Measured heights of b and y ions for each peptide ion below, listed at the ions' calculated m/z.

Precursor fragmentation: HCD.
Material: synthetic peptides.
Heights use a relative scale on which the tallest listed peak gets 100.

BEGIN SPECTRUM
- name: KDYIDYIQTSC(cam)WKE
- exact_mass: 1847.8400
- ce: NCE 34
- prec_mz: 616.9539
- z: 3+
m/z;Int.;Ion
148.060;32;y1
244.129;16;b2
276.155;36;y2
311.636;2;y4++
318.155;2;b5++
355.152;3;y5++
399.687;1;b6++
405.676;2;y6++
407.193;15;b3
456.229;1;b7++
462.235;22;y3
469.705;2;y7++
520.277;18;b4
570.782;2;b9++
622.265;18;y4
635.304;60;b5
709.297;25;y5
798.367;100;b6
810.345;41;y6
911.451;23;b7
938.404;20;y7
1039.510;3;b8
1051.488;2;y8
END SPECTRUM

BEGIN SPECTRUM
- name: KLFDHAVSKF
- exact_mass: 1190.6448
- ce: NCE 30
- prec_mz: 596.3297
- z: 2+
m/z;Int.;Ion
166.086;18;y1
242.186;16;b2
294.181;28;y2
321.174;2;b5++
356.692;9;b6++
381.213;39;y3
389.255;5;b3
406.227;5;b7++
449.743;11;b8++
475.740;16;y8++
480.282;11;y4
504.282;28;b4
513.790;100;b9++
532.282;18;y9++
551.319;14;y5
641.341;16;b5
688.378;28;y6
712.378;23;b6
803.405;14;y7
811.446;72;b7
898.478;51;b8
950.473;60;y8
1026.573;5;b9
1063.557;26;y9
END SPECTRUM

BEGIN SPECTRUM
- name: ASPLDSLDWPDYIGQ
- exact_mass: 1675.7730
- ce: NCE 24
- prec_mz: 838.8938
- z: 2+
m/z;Int.;Ion
147.076;15;y1
204.098;42;y2
317.182;9;y3
369.213;3;b4
480.245;3;y4
484.240;4;b5
571.272;4;b6
684.356;7;b7
692.325;100;y6
799.383;16;b8
878.404;25;y7
985.463;39;b9
993.431;5;y8
1106.515;3;y9
1193.547;3;y10
1197.542;3;b11
1308.574;1;y11
1360.606;9;b12
1473.690;14;b13
1530.711;4;b14
END SPECTRUM

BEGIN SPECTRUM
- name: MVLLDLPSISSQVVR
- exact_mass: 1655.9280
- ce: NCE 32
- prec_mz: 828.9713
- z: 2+
m/z;Int.;Ion
175.119;4;y1
231.116;30;b2
274.187;1;y2
344.200;21;b3
457.284;3;b4
486.777;5;y9++
572.311;13;b5
588.346;2;y5
675.378;9;y6
685.395;2;b6
788.462;3;y7
875.495;6;y8
972.547;100;y9
1085.631;16;y10
1200.658;25;y11
1313.742;11;y12
1426.826;5;y13
END SPECTRUM

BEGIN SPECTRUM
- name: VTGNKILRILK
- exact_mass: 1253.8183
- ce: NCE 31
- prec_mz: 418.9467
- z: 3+
m/z;Int.;Ion
147.113;21;y1
201.123;11;b2
260.197;6;y2
373.281;2;y3
378.279;2;y6++
441.780;1;b8++
442.326;6;y7++
498.322;2;b9++
499.348;7;y8++
527.858;43;y9++
529.382;5;y4
578.382;100;y10++
642.466;18;y5
755.550;17;y6
883.645;4;y7
END SPECTRUM